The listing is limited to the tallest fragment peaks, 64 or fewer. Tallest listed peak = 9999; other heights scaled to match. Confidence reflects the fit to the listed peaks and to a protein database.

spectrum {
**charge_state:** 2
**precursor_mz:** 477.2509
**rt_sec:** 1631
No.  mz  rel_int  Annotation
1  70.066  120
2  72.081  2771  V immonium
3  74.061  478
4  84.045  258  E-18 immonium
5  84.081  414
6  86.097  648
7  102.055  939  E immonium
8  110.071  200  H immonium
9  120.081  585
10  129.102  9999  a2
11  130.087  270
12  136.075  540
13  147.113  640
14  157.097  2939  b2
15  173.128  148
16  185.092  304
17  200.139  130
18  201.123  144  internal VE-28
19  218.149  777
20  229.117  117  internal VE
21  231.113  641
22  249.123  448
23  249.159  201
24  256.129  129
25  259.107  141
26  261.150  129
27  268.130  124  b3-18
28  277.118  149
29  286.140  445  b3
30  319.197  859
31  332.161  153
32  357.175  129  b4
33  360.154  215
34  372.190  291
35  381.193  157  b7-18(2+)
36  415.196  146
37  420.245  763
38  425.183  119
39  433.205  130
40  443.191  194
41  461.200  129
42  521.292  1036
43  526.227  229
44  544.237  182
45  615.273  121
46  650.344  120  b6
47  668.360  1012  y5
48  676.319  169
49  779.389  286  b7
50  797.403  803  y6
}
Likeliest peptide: GVEARHER - likely, 70%
Observed mass: 952.487 Da

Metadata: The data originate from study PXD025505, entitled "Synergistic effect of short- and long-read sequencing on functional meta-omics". Recorded for this sample: organism: human gut metagenome; material: feces; clinical group: healthy; extract: protein fraction from sequential DNA/RNA/protein extraction, in-gel tryptic digest. Proteolytic enzyme: trypsin. Instrument: Q Exactive HF.